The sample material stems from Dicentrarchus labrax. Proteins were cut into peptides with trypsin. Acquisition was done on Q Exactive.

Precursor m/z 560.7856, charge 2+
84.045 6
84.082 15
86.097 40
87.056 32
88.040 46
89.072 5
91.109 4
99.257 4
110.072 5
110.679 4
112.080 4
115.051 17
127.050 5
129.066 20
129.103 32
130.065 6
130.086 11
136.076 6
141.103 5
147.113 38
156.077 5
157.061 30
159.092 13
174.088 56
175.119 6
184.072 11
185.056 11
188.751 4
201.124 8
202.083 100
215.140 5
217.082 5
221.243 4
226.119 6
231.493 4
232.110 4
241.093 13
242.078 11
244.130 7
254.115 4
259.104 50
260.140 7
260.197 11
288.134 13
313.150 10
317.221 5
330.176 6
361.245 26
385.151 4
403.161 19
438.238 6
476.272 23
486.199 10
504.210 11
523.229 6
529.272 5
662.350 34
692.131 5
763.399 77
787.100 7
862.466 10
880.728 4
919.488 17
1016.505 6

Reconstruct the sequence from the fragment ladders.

Since the precursor at m/z 560.7856 has charge 2+, its neutral mass is 1119.557 Da.

y-ion ladder, read starting at the C-terminus, from H2O plus a proton (19.018):
y1 147.113: +128.095 = K
y2 260.197: +113.084 = L/I
y3 361.245: +101.048 = T
y4 476.272: +115.027 = D
y5 662.350: +186.078 = W
y6 763.399: +101.049 = T
y7 862.466: +99.067 = V
y8 919.488: +57.022 = G
Interval from the last y ion to the full peptide (MH+): 201.08 = a gap that fits N + S (order open)

b series, N-terminal residue first, counted from a proton (1.007):
b2 202.083: +201.076 = a gap that fits N + S (order open)
b3 259.104: +57.021 = G

Putting the steps together: [201.076 Da]GVTWDTLK. This is not a full sequence. I and L are not distinguished.

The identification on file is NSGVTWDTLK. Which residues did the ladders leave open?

201.076 = NS (calculated 201.075)
The peptide's calculated mass is 1119.556 Da.

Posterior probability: 0.99
Peak annotations: y1 147.11, y2 260.20, y3 361.25, y4 476.27, y5 662.35, y6 763.40, y7 862.47, y8 919.49, b2 202.08, b3 259.10, y1-H2O 129.10, y1-NH3 130.09, b2-H2O 184.07, b2-NH3 185.06, b3-H2O 241.09, b3-NH3 242.08, a1 87.06, a2 174.09, int VT 201.12, int TL 215.14, int DT 217.08, int SGV-H2O 226.12, int SGV 244.13, int TW-CO 260.14, int TW 288.13, int TWD-H2O 385.15, int TWD 403.16, int TWDT 504.21, imm K-NH3 84.08, imm L/I 86.10, imm D 88.04, imm W 159.09